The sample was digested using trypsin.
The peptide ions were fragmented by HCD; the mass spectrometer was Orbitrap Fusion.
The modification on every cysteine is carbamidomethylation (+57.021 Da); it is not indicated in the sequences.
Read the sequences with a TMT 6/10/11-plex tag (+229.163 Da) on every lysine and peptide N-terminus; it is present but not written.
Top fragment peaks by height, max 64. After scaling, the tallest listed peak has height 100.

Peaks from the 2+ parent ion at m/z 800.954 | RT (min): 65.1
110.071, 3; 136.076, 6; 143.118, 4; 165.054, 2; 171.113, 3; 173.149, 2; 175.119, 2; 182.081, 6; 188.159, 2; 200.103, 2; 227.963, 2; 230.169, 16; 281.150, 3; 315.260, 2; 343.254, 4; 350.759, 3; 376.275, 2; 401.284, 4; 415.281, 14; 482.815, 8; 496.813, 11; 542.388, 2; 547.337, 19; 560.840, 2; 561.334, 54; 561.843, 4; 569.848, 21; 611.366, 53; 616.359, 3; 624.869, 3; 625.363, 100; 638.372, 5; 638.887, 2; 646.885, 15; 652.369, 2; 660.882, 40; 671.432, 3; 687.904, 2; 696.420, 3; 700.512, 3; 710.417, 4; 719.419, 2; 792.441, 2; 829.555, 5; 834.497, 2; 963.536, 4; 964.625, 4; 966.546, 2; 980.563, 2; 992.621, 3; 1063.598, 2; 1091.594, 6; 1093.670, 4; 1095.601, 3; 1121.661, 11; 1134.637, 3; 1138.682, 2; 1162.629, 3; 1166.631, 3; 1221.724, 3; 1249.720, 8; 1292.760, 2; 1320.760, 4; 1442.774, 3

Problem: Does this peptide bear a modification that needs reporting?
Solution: No reportable modification.

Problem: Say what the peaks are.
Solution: 136.076: immonium Y, 143.118: int AV-28, 171.113: int AV, 182.081: y1, 200.103: int QA, 230.169: whole tag, 281.150: y2, 315.260: a1, 343.254: b1, 496.813: b4^2+, 561.334: b5^2+, 616.359: b6-18^2+, 625.363: b6^2+, 652.369: b7-17^2+, 660.882: b7^2+, 700.512: b2, 710.417: b8^2+, 792.441: precursor-17^2+, 829.555: b3, 964.625: a4, 992.621: b4, 1093.670: a5, 1121.661: b5, 1221.724: a6, 1249.720: b6, 1292.760: a7, 1320.760: b7

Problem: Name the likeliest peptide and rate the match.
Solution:
1. LKEYEQAVY [very strong, 99%]

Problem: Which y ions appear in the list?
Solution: y1 and y2.